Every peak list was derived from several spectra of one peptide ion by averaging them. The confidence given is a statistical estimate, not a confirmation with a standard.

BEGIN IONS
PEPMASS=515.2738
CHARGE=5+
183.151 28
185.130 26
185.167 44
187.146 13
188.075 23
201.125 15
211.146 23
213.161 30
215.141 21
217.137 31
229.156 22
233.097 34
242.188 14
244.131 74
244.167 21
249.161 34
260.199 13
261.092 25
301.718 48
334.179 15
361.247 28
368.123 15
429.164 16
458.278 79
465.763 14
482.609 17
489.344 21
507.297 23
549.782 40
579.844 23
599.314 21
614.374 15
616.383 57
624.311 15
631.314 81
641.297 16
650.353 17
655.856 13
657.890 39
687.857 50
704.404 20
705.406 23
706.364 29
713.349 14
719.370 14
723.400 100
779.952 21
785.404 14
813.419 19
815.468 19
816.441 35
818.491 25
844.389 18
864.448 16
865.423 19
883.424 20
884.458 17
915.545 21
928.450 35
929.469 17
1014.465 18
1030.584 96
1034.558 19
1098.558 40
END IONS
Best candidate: MELKDYYAIMGVKPTDDLKTIK (very high)
Modifications: none
Formula: C116H190N26O35S2
Calculated monoisotopic mass: 2571.3328 Da
Matched intensity: 26%
Bonds covered: 12 of 21
Source protein: Curved DNA-binding protein (cbpA, P36659)
Organism: Escherichia coli
Order not shown by the fragments: M1-E2, L3-Y7, G11-V12, P14-D16, I21-K22
Identified fragments:
233.097	a2+
242.188	y2-H2O+
260.199	y2+
261.092	b2+
301.718	y5++
361.247	y3+
429.164	internal-PTDD
482.609	y13+++
489.344	y4+
579.844	y10++
657.890	y12++
779.952	y14++
815.468	y15++
928.450	b16++
1014.465	b8+
1030.584	y9+

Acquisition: Species sampled: Escherichia coli. These are HCD spectra.